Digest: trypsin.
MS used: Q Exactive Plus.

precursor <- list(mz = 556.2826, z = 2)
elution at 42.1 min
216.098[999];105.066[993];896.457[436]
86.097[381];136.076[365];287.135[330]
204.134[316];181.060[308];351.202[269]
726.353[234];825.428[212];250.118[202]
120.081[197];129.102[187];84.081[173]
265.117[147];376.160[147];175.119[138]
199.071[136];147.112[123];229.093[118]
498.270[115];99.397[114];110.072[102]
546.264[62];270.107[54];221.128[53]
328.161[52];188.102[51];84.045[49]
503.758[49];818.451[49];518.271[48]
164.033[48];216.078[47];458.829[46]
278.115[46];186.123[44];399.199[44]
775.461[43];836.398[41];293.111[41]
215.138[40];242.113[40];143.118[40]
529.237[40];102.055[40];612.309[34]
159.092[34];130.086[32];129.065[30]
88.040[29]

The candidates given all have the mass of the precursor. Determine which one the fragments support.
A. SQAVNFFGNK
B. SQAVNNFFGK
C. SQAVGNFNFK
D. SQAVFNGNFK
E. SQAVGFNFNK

Choice B (SQAVNNFFGK). The matched b and y ions number 7 for A, 10 for B, 6 for C, 6 for D and 6 for E.

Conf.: 0.99
Peak identities: 147.112 = y1 | 204.134 = y2 | 351.202 = y3 | 498.270 = y4 | 612.309 = y5 | 726.353 = y6 | 825.428 = y7 | 896.457 = y8 | 216.098 = b2 | 287.135 = b3 | 129.102 = y1-H2O | 130.086 = y1-NH3 | 186.123 = y2-H2O | 199.071 = b2-NH3 | 270.107 = b3-NH3 | 188.102 = a2 | 229.093 = internal NN | 328.161 = internal VNN | 376.160 = internal NNF | 399.199 = internal AVNN | 84.045 = Imm-Q-NH3 | 84.081 = Imm-K-NH3 | 120.081 = Imm-F